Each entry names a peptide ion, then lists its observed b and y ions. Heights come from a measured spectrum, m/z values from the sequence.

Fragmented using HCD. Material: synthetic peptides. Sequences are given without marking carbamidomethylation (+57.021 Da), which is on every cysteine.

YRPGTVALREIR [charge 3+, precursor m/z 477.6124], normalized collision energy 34
175.119	20	y1
287.177	1	y4^2
288.150	3	b5^2
288.203	39	y2
320.172	17	b2
337.685	2	b6^2
343.719	1	y5^2
373.203	2	b7^2
379.238	1	y6^2
417.246	6	y3
428.772	2	y7^2
474.246	3	b4
479.296	3	y8^2
507.796	15	b9^2
507.806	15	y9^2
556.333	100	y10^2
572.317	22	b10^2
575.294	19	b5
628.859	4	b11^2
674.362	11	b6
745.399	9	b7
757.468	1	y6
858.483	3	b8

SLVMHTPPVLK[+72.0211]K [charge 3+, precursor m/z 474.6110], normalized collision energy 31
147.113	45	y1
201.123	81	b2
230.660	1	y3^2
284.649	1	b5^2
300.192	7	b3
328.721	7	y5^2
347.229	26	y2
377.247	24	y6^2
383.699	1	b7^2
427.771	5	y7^2
460.313	25	y3
496.300	36	y8^2
559.381	8	y4
561.821	8	y9^2
568.291	3	b5
611.355	42	y10^2
638.360	4	b11^2
656.434	34	y5
667.897	4	y11^2
669.339	16	b6
753.487	100	y6
766.392	1	b7
854.535	31	y7
991.594	7	y8
1075.597	1	b10

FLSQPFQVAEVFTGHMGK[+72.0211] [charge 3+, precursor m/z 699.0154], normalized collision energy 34
110.071	33	y1^2
219.134	4	y1
261.160	67	b2
348.192	17	b3
476.250	11	b4
573.303	6	b5
810.398	26	y14^2
848.430	12	b7
1077.503	49	y9
1148.541	100	y10
1247.609	49	y11
1375.667	22	y12
1522.736	6	y13
1619.789	12	y14

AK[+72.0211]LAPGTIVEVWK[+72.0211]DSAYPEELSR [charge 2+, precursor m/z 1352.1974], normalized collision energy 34
175.119	23	y1
272.160	100	b2
375.235	17	y3
385.245	60	b3
730.373	72	y6
893.436	20	y7
1051.505	56	y9
1166.532	25	y10
1366.649	26	y11
1552.728	35	y12
1651.796	31	y13

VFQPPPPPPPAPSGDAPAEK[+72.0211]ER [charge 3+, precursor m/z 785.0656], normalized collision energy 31
175.119	40	y1
247.144	45	b2
304.162	6	y2
375.203	24	b3
401.209	59	y6^2
436.727	1	y7^2
472.255	12	b4
494.241	1	y8^2
504.278	17	y3
569.308	21	b5
614.794	95	y11^2
633.320	17	y4
650.312	2	y12^2
666.361	24	b6
698.839	5	y13^2
704.357	14	y5
747.365	40	y14^2
763.414	1	b7
795.892	29	y15^2
801.410	100	y6
844.418	50	y16^2
860.466	5	b8
872.447	37	y7
892.944	62	y17^2
987.474	9	y8
989.997	7	y19^2
1044.496	39	y9
1131.528	29	y10
1228.580	51	y11
1299.618	12	y12
1396.670	25	y13
1493.723	9	y14
1590.776	1	y15
1784.881	1	y17

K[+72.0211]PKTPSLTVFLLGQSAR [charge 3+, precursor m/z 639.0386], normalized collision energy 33
175.119	14	y1
246.156	3	y2
298.176	6	b2
316.180	2	y6^2
333.188	7	y3
426.271	4	b3
461.247	13	y4
463.271	11	b8^2
512.805	8	b9^2
518.268	100	y5
527.319	10	b4
586.340	4	b10^2
631.352	65	y6
711.404	7	b6
744.436	29	y7
745.422	13	y14^2
824.488	12	b7
891.505	38	y8
925.535	18	b8
990.573	5	y9
1024.604	29	b9
1091.621	3	y10
1171.672	19	b10
1284.756	4	b11

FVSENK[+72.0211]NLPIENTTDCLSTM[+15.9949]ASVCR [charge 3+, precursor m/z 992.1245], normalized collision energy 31
175.119	46	y1
247.144	39	b2
334.176	7	b3
463.219	3	b4
502.756	12	b8^2
577.262	14	b5
592.288	60	y5
729.367	7	b12^2
759.323	2	y13^2
777.378	17	b6
816.345	3	y14^2
830.415	7	b14^2
891.421	40	b7
967.944	3	b16^2
985.934	1	y17^2
1004.505	100	b8
1042.476	2	y18^2
1099.498	14	y19^2
1101.557	2	b9
1192.043	3	b20^2
1214.642	2	b10
1256.578	3	y21^2
1271.078	2	b22^2
1315.544	18	y11
1457.727	1	b12
1517.639	1	y13
1558.775	1	b13
1774.849	4	b15

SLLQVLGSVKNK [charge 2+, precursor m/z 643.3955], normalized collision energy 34
147.113	9	y1
201.123	3	b2
314.207	42	b3
422.766	1	y8^2
442.266	49	b4
575.351	27	y5
711.440	1	b7
798.472	1	b8
844.525	71	y8
972.584	100	y9
1085.668	25	y10

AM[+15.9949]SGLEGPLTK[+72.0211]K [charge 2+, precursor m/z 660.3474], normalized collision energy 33
147.113	25	y1
219.080	36	b2
306.112	8	b3
347.229	32	y2
363.133	9	b4
448.277	29	y3
476.217	4	b5
551.311	6	y10^2
561.361	2	y4
658.413	28	y5
715.435	80	y6
844.477	49	y7
957.562	15	y8
1014.583	30	y9
1101.615	100	y10

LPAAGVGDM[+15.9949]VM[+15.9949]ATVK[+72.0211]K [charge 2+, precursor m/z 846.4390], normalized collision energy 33
147.113	40	y1
211.144	62	b2
282.181	67	b3
347.229	100	y2
353.218	31	b4
410.240	23	b5
446.297	28	y3
509.308	41	b6
547.345	29	y4
618.382	23	y5
681.357	8	b8
765.417	21	y6
789.897	25	y15^2
828.392	15	b9
864.486	10	y7
927.460	14	b10
1011.521	11	y8
1126.548	14	y9
1183.570	62	y10
1339.660	28	y12
1410.697	9	y13
1481.734	24	y14

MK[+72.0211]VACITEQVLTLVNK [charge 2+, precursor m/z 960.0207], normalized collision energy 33
147.113	8	y1
261.156	21	y2
332.164	100	b2
360.224	12	y3
431.232	48	b3
473.308	13	y4
502.269	12	b4
574.356	23	y5
687.440	16	y6
786.508	7	y7
914.567	7	y8
1043.609	6	y9
1133.533	1	b9
1144.657	25	y10
1257.741	12	y11

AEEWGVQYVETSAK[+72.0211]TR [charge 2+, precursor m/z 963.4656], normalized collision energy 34
175.119	17	y1
201.087	40	b2
276.167	8	y2
330.130	30	b3
476.283	7	y3
516.209	7	b4
547.320	13	y4
573.230	18	b5
634.352	18	y5
672.299	10	b6
735.400	37	y6
864.442	62	y7
963.511	87	y8
1126.574	85	y9
1254.632	100	y10
1353.701	24	y11
1410.722	62	y12
1596.802	7	y13

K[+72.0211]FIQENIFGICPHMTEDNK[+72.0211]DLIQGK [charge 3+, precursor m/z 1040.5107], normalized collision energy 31
147.113	8	y1
204.134	26	y2
332.193	52	y3
348.192	100	b2
445.277	22	y4
461.276	63	b3
546.790	1	b8^2
558.361	19	y5
589.334	9	b4
673.388	9	y6
718.377	11	b5
732.356	2	y12^2
800.885	18	y13^2
832.420	3	b6
849.412	18	y14^2
873.504	4	y7
945.504	10	b7
985.969	1	y16^2
987.547	9	y8
1014.480	10	y17^2
1088.014	1	y18^2
1092.572	7	b8
1102.574	4	y9
1149.594	1	b9
1231.616	3	y10
1262.678	1	b10
1266.099	1	y21^2
1330.128	4	y22^2
1332.664	11	y11
1338.128	1	b21^2
1422.709	7	b11
1463.705	9	y12
1600.764	3	y13
1697.816	8	y14

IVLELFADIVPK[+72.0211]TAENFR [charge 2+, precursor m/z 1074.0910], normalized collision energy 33
175.119	12	y1
213.160	25	b2
322.187	3	y2
326.244	10	b3
436.230	8	y3
455.286	31	b4
565.273	2	y4
568.370	7	b5
636.310	6	y5
715.439	3	b6
737.358	5	y6
901.503	7	b8
937.474	2	y7
1034.526	100	y8
1133.595	33	y9
1246.679	25	y10
1361.706	25	y11
1432.743	28	y12
1579.812	31	y13
1692.896	6	y14